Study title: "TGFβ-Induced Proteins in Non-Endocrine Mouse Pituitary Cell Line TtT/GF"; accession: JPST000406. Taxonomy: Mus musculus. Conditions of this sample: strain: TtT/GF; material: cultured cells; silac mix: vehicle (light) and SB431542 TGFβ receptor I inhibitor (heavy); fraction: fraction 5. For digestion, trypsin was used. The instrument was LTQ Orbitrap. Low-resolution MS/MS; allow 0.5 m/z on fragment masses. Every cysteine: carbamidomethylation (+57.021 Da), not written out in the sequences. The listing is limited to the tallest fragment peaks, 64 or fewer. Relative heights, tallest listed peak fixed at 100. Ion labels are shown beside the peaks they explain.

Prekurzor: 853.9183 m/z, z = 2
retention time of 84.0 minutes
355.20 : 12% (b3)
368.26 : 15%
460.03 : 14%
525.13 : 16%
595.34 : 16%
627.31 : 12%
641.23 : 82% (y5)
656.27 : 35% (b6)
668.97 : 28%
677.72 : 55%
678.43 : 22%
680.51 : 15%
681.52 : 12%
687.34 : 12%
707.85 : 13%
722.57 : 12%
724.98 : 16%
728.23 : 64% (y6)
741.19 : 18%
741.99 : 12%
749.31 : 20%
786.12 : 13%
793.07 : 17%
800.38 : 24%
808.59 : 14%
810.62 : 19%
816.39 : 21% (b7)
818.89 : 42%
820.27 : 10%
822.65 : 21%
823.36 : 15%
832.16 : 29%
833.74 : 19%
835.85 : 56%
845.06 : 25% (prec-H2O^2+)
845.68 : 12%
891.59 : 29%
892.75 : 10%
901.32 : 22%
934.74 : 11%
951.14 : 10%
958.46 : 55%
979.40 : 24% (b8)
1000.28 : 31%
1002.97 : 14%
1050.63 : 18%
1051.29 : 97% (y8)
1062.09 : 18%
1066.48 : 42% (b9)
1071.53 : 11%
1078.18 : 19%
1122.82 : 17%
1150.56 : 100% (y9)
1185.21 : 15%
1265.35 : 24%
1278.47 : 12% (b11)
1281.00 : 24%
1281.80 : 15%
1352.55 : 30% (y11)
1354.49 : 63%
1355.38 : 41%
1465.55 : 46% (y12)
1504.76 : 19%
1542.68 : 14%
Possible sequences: {"IQLAMVCYSPDFEK[+6.0201]": "99%"}
Modifications: a heavy SILAC label on K14; Elemental formula: C70[13C]6H117N17O23S2; Precursor error: +4.1 ppm; Matched intensity: 35%; Backbone bonds with an ion: 8 of 13; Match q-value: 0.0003; Species: Mus musculus